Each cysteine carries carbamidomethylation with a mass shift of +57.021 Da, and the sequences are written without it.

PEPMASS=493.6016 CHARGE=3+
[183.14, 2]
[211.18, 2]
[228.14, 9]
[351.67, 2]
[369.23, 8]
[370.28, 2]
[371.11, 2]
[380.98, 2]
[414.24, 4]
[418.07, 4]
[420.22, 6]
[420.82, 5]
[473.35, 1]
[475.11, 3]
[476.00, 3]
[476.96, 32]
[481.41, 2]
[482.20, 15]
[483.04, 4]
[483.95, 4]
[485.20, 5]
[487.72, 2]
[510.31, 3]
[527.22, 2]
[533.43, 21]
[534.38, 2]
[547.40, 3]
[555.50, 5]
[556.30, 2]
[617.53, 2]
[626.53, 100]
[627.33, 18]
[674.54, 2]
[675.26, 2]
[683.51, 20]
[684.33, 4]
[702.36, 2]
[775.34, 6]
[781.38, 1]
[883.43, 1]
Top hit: LNWLLHFGEPPR
Confidence: 0.99
Modifications: none; Theoretical neutral mass: 1477.7830 Da; Mass error: -0.0 ppm; Cleavages seen: 7 of 11; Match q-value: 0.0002; Residues the ladder does not order: F7-E9, P10-R12
Matched peaks: 211.18 = b2-NH3, 228.14 = b2, 369.23 = y3, 370.28 = y3 M+1, 414.24 = b3, 420.22 = y7++, 476.96 = y8++, 482.20 = b8-H2O++, 510.31 = b4-NH3, 527.22 = b4, 533.43 = y9++, 626.53 = y10++, 683.51 = y11++, 702.36 = y6

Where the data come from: Source organism: Ceratopteris richardii. The sample: run type: fraction series; material: frond extract; extract: native extract, size exclusion chromatography. The proteins had been digested by trypsin. Spectra from Orbitrap Fusion. Fragment tolerance: 0.5 m/z.